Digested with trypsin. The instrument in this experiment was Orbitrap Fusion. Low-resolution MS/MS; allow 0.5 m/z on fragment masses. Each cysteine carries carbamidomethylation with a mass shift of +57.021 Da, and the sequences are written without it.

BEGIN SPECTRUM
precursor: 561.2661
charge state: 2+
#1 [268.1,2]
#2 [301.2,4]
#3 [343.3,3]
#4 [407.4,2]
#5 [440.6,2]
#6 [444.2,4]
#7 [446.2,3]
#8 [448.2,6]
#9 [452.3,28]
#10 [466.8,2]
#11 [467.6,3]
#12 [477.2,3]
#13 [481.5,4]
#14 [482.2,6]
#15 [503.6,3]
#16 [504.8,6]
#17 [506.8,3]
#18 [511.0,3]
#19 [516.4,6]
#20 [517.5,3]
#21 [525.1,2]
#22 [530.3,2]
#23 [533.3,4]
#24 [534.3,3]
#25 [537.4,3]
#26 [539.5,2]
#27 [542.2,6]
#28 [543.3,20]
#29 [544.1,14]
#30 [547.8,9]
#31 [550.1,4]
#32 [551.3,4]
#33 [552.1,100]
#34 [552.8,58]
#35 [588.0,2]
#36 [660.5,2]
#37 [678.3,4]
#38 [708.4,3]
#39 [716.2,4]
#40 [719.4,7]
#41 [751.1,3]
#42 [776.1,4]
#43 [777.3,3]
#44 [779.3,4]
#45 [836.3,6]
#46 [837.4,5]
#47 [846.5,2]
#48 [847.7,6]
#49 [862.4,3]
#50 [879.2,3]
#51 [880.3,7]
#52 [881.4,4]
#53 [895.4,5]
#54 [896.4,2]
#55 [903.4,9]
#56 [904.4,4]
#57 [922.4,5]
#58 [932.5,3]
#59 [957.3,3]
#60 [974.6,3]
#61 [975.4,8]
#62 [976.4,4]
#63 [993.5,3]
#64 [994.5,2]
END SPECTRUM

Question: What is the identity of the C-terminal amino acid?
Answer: The residue is lysine (K).

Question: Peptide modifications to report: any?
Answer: Yes, the following: acetylation on the N-terminus.

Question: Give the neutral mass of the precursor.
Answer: The neutral mass is 1120.518 Da, from (m/z − 1.00728) × 2.

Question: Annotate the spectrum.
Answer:
- 477.2: y4
- 678.3: y6 +SN
- 779.3: y7 +T
- 836.3: y8 +G
- 444.2: b5
- 975.4: b10
- 268.1: b3-H2O
- 957.3: b10-H2O
- 552.1: parent-H2O²⁺
- 976.4: b10+i

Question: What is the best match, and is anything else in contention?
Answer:
1. [Acetyl]-ATAGTSNMQAK (very high)

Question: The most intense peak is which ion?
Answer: m/z 552.1, ion parent-H2O²⁺, the whole peptide after loss of water.

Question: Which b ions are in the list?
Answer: b5 and b10.

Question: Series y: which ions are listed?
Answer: y4, y6, y7 and y8.

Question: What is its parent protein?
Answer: Uncharacterized protein (KP509_01G125600, A0A8T2VQF1), residues 2 to 12.